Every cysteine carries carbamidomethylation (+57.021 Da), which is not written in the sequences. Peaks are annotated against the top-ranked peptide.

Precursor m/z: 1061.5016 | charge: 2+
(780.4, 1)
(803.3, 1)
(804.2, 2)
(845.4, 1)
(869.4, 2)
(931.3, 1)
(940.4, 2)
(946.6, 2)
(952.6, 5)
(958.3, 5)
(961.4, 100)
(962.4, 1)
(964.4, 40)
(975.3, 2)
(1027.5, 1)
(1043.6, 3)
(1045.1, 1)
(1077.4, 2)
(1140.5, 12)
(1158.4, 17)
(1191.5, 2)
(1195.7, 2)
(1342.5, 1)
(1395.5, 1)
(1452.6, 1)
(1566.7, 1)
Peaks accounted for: 964.4 is y(12) | 1077.4 is y(13) | 1191.5 is y(14) | 961.4 is y(24) 2+ | 1158.4 is b(14) | 952.6 is y(24)-H2O 2+ | 1140.5 is b(14)-H2O
Interpretation: SIPSGGGGGGGFNIPSGGGSGGGGFK (0.90)
Mods: none
Calculated mass: 2120.9875 Da
Share of listed intensity explained: 85%
Backbone bonds with an ion: 4 of 25
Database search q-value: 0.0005
Protein: Uncharacterized protein (NPIL_72661, A0A8X6MMH5)
Protein positions: 332-357
Taxon: Nephila pilipes
Residues whose order the peaks leave open: S1-I2, P3-F12, P15-K26

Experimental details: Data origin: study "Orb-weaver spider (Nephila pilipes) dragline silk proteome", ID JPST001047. The sample was sourced from Nephila pilipes. The sample: material: dragline silk. Enzyme used for proteolysis: trypsin. The mass spectrometer was LTQ Orbitrap. Expect fragment mass errors of up to 0.5 m/z.